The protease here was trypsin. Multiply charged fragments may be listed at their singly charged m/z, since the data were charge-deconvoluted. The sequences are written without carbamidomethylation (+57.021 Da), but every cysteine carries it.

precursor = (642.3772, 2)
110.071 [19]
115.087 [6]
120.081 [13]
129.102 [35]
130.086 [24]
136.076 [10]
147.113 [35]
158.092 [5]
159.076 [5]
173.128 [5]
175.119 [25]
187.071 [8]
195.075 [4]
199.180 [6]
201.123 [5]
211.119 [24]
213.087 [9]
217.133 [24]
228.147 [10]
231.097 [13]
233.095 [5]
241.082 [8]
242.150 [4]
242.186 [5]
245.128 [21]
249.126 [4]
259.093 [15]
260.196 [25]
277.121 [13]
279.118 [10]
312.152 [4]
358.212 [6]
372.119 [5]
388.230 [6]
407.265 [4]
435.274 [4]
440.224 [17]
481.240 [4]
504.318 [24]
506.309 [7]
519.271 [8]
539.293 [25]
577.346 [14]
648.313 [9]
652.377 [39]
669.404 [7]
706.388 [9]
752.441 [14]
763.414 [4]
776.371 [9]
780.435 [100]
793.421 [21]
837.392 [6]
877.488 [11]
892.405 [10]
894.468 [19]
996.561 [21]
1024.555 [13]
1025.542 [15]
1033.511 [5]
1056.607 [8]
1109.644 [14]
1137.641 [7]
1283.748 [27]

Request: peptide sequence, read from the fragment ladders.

The 2+ precursor at m/z 642.3772 corresponds to a neutral mass of 1282.740 Da.

From a start of water plus a proton (19.018), the y ions read from the C-terminal end:
y1 147.113: +128.095 = K
y2 260.196: +113.083 = L/I
y3 407.265: +147.069 = F
y4 504.318: +97.053 = P
y(n) 1056.607: +552.289 = an unresolved gap
Interval from the last y ion to the full peptide (MH+): 227.14 = a gap (could be A + R, or L/I + N, or Q + V, in either order)

b series, N-terminal end first, starting from the mass of a proton (1.007):
b2 228.147: +227.140 = a gap (could be A + R, or L/I + N, or Q + V, in either order)
b4 440.224: +212.077 = a gap (could be D + P, in either order)
b5 539.293: +99.069 = V
b6 652.377: +113.084 = L/I
b7 780.435: +128.058 = Q
b8 877.488: +97.053 = P
b9 1024.555: +147.067 = F
b10 1137.641: +113.086 = L/I
Taking water and the last b ion from MH+ leaves 128.10 = K

Partial sequence: <gap 227.140><gap 212.077>VLQPFLK. Read L as L or I.

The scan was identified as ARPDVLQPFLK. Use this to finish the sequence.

227.140 Da is AR, whose residues add up to 227.138.
212.077 Da is PD, whose residues add up to 212.080.
Calculated mass 1282.740 Da; observed 1282.740 Da.

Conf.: 99%
Explained peaks: 120.08 imm(F) | 129.10 y1-H2O | 130.09 y1-NH3 | 147.11 y1 | 211.12 b2-NH3 | 213.09 internal-PD | 217.13 internal-PF-CO | 228.15 b2 | 242.15 internal-LQ | 242.19 y2-H2O | 245.13 internal-PF | 260.20 y2 | 358.21 internal-PFL | 407.27 y3 | 440.22 b4 | 504.32 y4 | 539.29 b5 | 652.38 b6 | 752.44 a7 | 763.41 b7-NH3 | 780.44 b7 | 877.49 b8 | 996.56 a9 | 1024.56 b9 | 1056.61 y9 | 1109.64 a10 | 1137.64 b10 | 1283.75 parent